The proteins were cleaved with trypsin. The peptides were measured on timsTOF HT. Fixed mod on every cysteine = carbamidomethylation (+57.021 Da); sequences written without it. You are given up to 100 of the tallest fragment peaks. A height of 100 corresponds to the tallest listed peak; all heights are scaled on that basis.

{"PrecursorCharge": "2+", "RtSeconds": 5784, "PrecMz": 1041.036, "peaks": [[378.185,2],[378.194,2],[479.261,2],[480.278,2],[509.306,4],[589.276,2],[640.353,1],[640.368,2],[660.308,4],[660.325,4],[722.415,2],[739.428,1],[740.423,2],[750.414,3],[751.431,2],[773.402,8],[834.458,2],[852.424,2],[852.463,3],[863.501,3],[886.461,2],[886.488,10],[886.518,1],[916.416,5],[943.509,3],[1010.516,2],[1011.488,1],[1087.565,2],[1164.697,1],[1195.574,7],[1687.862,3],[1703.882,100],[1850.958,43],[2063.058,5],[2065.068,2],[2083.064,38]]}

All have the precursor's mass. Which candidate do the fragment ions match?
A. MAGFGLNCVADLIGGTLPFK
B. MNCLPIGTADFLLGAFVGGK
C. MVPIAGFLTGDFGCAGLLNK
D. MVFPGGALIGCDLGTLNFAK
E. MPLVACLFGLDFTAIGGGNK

MVFPGGALIGCDLGTLNFAK, listed as D.

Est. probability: 99%
Peaks accounted for: 378.185 b3 | 479.261 y4 | 509.306 int(PGGALI) | 589.276 b6 | 660.325 b7 | 750.414 y7 | 773.402 b8 | 863.501 y8 | 886.488 b9 | 943.509 b10 | 1195.574 y11 | 1703.882 y17 | 1850.958 y18